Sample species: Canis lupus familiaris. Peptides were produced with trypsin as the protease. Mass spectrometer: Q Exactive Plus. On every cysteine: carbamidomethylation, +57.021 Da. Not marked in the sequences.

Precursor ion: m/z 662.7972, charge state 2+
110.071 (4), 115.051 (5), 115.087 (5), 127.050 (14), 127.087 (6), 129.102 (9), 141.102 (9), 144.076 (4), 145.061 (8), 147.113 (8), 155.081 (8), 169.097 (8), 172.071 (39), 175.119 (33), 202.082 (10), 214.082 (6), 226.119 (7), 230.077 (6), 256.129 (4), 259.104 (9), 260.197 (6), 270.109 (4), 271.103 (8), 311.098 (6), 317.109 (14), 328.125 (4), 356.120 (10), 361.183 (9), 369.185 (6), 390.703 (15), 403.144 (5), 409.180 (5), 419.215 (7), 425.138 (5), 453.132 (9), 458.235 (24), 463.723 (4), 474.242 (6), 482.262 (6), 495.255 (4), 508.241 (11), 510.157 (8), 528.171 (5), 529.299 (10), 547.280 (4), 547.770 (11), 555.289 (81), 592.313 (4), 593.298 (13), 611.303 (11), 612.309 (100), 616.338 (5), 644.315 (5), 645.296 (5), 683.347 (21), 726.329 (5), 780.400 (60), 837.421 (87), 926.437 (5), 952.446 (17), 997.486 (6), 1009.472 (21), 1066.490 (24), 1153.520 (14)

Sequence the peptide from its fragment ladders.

Neutral precursor mass: 1323.580 Da, from m/z 662.7972 at charge 2+.

y ladder, read from the C-terminal end, beginning with water plus a proton (19.018):
y1 175.119: +156.101 = R
y? 361.183: +186.064 = a gap that could be W, or A + D, or E + G
y? 458.235: +97.052 = P
y? 555.289: +97.054 = P
y? 612.309: +57.020 = G
y? 683.347: +71.038 = A
y? 780.400: +97.053 = P
y? 837.421: +57.021 = G
y? 952.446: +115.025 = D
y? 1009.472: +57.026 = G
y? 1066.490: +57.018 = G
y? 1153.520: +87.030 = S
What is left from the last y ion to MH+: 171.07 = a gap that could be G + N

Reading from the N-terminal end, the b series starts at a proton (1.007):
b2 172.071: +171.064 = a gap that could be G + N
b3 259.104: +87.033 = S

From these steps alone: {171.064}SGGDGPAGPP{186.064}R.

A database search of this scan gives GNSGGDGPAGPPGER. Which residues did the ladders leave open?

171.064 = GN (calculated 171.064)
186.064 = GE (calculated 186.064)
Peptide mass: 1323.580 Da (calculated).

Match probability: 99%
Interpreted peaks: 612.31 [y6], 837.42 [y9], 555.29 [y5], 780.40 [y8], 172.07 [b2], 175.12 [y1], 458.24 [y4], 1066.49 [y12], 1009.47 [y11], 683.35 [y7], 952.45 [y10], 390.70 [y8++], 127.05 [int(SG-H2O)], 1153.52 [y13], 317.11 [int(SGGD)], 202.08 [int(NS)], 356.12 [b5-NH3], 259.10 [b3], 141.10 [int(PA-CO)], 361.18 [y3], 145.06 [int(SG)], 169.10 [int(PA)], 155.08 [int(GP)], 226.12 [int(GPA)], 419.22 [y9++], 230.08 [int(GGD)], 127.09 [int(GP-CO)], 115.05 [int(GG)], 528.17 [b7-NH3], 144.08 [a2], 270.11 [int(DGP)]